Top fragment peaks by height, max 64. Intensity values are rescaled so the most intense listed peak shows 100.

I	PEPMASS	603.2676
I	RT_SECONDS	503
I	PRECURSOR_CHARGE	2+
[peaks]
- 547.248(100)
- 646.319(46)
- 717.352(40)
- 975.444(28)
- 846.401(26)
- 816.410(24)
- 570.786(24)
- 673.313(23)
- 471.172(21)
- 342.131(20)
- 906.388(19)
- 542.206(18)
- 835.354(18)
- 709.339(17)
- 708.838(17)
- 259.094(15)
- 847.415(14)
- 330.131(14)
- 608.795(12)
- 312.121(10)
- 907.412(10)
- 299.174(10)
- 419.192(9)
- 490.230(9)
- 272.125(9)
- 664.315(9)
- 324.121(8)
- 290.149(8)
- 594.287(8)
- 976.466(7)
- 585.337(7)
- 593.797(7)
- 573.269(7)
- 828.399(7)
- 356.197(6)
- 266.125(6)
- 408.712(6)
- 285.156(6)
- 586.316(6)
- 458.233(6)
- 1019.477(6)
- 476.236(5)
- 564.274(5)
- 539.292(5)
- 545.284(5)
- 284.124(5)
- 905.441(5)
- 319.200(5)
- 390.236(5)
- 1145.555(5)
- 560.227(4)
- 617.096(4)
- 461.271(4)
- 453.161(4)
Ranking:
1. ETEEAVGAEDR (secure, 99%)
PTMs: none; Theoretical neutral mass: 1204.5208 Da; Intensity explained: 53%; Bonds covered: 8 of 10; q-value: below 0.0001; Measured neutral mass: 1204.521 Da; Order not shown by the fragments: E1-T2, D10-R11
Peak identities:
| m/z | ion |
|---|---|
| 259.094 | internal-EE |
| 290.149 | y2 |
| 299.174 | internal-AVGA |
| 312.121 | internal-EEA-H2O |
| 330.131 | internal-EEA |
| 342.131 | b3-H2O |
| 419.192 | y3 |
| 471.172 | b4-H2O |
| 490.230 | y4 |
| 542.206 | b5-H2O |
| 547.248 | y5 |
| 560.227 | b5 |
| 646.319 | y6 |
| 717.352 | y7 |
| 828.399 | y8-H2O |
| 846.401 | y8 |
| 975.444 | y9 |

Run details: Proteins were digested with trypsin. How were the spectra acquired? On Orbitrap Exploris 480, using HCD.